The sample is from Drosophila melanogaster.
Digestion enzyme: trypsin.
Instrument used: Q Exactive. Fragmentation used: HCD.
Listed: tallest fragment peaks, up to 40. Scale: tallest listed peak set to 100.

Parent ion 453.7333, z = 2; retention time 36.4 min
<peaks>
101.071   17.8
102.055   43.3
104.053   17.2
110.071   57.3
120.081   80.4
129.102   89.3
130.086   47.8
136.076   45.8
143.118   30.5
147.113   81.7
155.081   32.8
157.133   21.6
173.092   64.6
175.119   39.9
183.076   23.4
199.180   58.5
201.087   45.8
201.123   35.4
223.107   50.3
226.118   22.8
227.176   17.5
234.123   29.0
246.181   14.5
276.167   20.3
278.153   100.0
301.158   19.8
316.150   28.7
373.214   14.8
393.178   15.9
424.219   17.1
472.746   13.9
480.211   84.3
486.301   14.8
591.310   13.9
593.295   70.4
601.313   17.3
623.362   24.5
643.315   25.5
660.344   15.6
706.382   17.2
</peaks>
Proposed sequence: EAIISDMK (prob. 99%)
Formula: C38H67N9O14S; Calculated monoisotopic mass: 905.4528 Da; Explained intensity: 57%; Precursor neutral mass: 905.452 Da; Residues whose order the peaks leave open: E1-A2
Fragment annotation:
102.06 → a1+
104.05 → imm(M)
129.10 → y1-H2O+
130.09 → y1-NH3+
147.11 → y1+
173.09 → a2+
183.08 → b2-H2O+
199.18 → int. II-CO
201.09 → b2+
201.12 → int. IS
227.18 → int. II
278.15 → y2+
316.15 → int. ISD
393.18 → y3+
480.21 → y4+
593.30 → y5+
706.38 → y6+